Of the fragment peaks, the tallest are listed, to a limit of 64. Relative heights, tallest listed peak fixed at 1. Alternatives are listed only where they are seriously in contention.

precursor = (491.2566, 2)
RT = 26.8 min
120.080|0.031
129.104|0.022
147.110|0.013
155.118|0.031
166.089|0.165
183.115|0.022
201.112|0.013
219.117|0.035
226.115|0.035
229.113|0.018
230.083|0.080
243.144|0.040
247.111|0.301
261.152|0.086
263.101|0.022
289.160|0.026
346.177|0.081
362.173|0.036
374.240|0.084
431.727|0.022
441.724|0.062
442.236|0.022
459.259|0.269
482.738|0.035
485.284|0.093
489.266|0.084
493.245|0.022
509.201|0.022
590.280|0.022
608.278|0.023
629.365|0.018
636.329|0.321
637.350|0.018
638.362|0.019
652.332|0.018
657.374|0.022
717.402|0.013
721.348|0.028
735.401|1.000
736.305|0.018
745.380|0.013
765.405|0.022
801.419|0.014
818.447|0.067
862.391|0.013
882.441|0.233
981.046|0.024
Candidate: VM[+15.9949]VFDLNK
Estimated confidence: confident
Calculated mass: 980.5001 Da | Error: -1.5 ppm | Backbone bonds with an ion: 7 of 7 | Protein match: Dynein intermediate chain, putative (Tb11.02.2640, Q385R8) | Protein positions: 559-566 | Species: Trypanosoma brucei
Explained peaks:
  120.080 imm. F
  129.104 y1-H2O
  147.110 y1
  183.115 b2-CH4SO
  219.117 a2
  229.113 int(DL)
  243.144 y2-H2O
  247.111 b2
  261.152 y2
  263.101 int(FD)
  346.177 b3
  362.173 int(VFD)
  374.240 y3
  441.724 y7^2
  459.259 p-CH4SO^2
  482.738 p-NH3^2
  489.266 y4
  493.245 b4
  509.201 int(M[+15.9949]VFD)
  590.280 b5-H2O
  608.278 b5
  636.329 y5
  717.402 y6-H2O
  721.348 b6
  735.401 y6
  818.447 y7-CH4SO
  882.441 y7

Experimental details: The sample is from Trypanosoma brucei. YFP-IC1 captured on GFP-Trap beads (BioID2 baits on streptavidin beads); on-bead TCEP reduction, MMTS alkylation, overnight trypsin digestion, desalting; LC-MS/MS on TripleTOF 5600. Conditions of this sample: genotype: PIH1D1 RNAi knockdown. Protease for the digest: trypsin. Acquisition instrument: TripleTOF 5600.